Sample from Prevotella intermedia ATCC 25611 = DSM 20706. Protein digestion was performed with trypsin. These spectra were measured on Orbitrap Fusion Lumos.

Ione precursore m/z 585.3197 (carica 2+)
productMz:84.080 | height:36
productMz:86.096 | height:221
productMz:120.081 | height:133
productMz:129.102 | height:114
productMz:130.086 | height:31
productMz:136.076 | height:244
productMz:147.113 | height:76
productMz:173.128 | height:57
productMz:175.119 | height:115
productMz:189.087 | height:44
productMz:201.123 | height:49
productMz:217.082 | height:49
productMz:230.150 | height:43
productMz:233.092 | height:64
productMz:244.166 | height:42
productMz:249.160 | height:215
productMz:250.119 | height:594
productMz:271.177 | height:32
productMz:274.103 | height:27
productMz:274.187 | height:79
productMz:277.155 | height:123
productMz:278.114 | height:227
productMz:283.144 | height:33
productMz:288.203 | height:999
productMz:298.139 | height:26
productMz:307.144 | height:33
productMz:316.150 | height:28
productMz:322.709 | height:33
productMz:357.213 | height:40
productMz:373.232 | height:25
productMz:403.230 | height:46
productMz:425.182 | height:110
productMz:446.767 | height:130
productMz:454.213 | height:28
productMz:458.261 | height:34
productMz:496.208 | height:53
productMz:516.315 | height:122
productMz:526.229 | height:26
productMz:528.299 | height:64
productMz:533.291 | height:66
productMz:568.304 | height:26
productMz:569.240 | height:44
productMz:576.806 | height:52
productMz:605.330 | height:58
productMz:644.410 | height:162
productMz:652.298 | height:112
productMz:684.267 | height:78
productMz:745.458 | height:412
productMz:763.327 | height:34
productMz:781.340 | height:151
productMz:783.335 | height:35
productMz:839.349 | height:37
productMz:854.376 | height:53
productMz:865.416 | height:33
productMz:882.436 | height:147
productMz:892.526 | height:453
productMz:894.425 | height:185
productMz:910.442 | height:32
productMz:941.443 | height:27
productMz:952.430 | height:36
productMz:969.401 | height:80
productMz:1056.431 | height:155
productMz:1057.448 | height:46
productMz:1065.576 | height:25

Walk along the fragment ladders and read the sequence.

Precursor m/z = 585.3197, charge = 2+, neutral mass = 1168.625 Da.

Starting from water plus a proton (19.018), the y series reads from the C-terminus:
y1 175.119: +156.101 = R
y2 288.203: +113.084 = L/I
y3 403.230: +115.027 = D
y4 516.315: +113.085 = L/I
y5 644.410: +128.095 = K
y6 745.458: +101.048 = T
y7 892.526: +147.068 = F
Going from the last y ion to the whole peptide (MH+): 277.11 = a gap that may be N + Y (this step gives no order)

b-ion series, N-terminus onward, starting at 1.007 (a proton):
b2 278.114: +277.107 = a gap that may be N + Y (this step gives no order)
b3 425.182: +147.068 = F
b4 526.229: +101.047 = T
b(n) 882.436: +356.207 = an open gap
MH+ minus water minus the last b ion: 269.19 = a gap that may be L/I + R (this step gives no order)

Combined: (277.107 Da)FTKLDLR. These steps give only the mass of each gap. Any L could be I.

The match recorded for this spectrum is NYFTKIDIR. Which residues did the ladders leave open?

NY weighs 277.106, for the gap of 277.107.
The whole peptide comes to 1168.624 Da, against 1168.625 measured.

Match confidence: confident
Assigned peaks: y1 at 175.119; y2 at 288.203; y3 at 403.230; y4 at 516.315; y5 at 644.410; y5^2 at 322.709; y6 at 745.458; y6^2 at 373.232; y7 at 892.526; y7^2 at 446.767; y8^2 at 528.299; b2 at 278.114; b3 at 425.182; b4 at 526.229; b7 at 882.436; y2-17 at 271.177; b7-17 at 865.416; a2 at 250.119; precursor-17^2 at 576.806; int. TK at 230.150; int. KID at 357.213; int. TKID at 458.261; K-17 immonium at 84.080; L/I immonium at 86.096; F immonium at 120.081; Y immonium at 136.076
Further peaks fit a co-eluting peptide: ISDAVDDFC(+57.02)K (2+, m/z 585.26): y1 at 147.113; b2 at 201.123; y2 at 307.144; b3 at 316.150; y3 at 454.213; y4 at 569.240; y5 at 684.267; y6 at 783.335; y7 at 854.376; y8 at 969.401; y9 at 1056.431